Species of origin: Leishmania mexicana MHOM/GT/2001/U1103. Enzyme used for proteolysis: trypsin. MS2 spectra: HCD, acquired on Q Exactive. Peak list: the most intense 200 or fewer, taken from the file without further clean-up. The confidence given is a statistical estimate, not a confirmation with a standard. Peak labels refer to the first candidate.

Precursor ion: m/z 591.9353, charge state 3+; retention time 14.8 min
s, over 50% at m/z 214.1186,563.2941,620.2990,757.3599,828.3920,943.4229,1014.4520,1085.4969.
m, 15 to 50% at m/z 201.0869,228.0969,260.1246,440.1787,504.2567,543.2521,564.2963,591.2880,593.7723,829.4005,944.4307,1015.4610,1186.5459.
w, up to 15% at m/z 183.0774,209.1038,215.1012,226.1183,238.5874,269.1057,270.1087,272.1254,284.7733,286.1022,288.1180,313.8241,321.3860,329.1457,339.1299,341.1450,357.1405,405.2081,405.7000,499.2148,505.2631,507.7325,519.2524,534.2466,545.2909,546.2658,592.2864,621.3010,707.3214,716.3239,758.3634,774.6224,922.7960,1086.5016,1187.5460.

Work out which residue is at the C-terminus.
R (arginine).

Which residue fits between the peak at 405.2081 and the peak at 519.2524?
They sit 114.0443 apart, and that matches asparagine (N) (residue mass 114.0429).

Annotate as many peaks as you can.
internal AE-18 at 183.0774, internal AE at 201.0869, internal AH at 209.1038, b3 at 214.1186, internal SAT at 260.1246, internal AES-18 at 270.1087, internal AAE at 272.1254, internal AES at 288.1180, internal AADA at 329.1457, y3 at 405.2081, y7-18(2+) at 405.7000, b6-18 at 499.2148, y9(2+) at 507.7325, y4 at 519.2524, y10-18(2+) at 534.2466, y10(2+) at 543.2521, y11(2+) at 593.7723, y5 at 620.2990, y5 iso1 at 621.3010, y14-18(2+) at 707.3214, y14(2+) at 716.3239, y6 at 757.3599, y6 iso1 at 758.3634, y7 at 828.3920, y7 iso1 at 829.4005, y8 at 943.4229, y8 iso1 at 944.4307, y9 at 1014.4520, y9 iso1 at 1015.4610, y10 at 1085.4969, y10 iso1 at 1086.5016, y11 at 1186.5459, y11 iso1 at 1187.5460

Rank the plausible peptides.
AAAESSATAADAHTNTER
Confidence: fairly high, 90%
Close rivals: none in contention

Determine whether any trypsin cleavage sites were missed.
There are none.

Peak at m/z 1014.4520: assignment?
m/z 1014.4520: y9, the last 9 residues (ADAHTNTER), charge 1+.

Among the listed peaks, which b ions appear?
b3.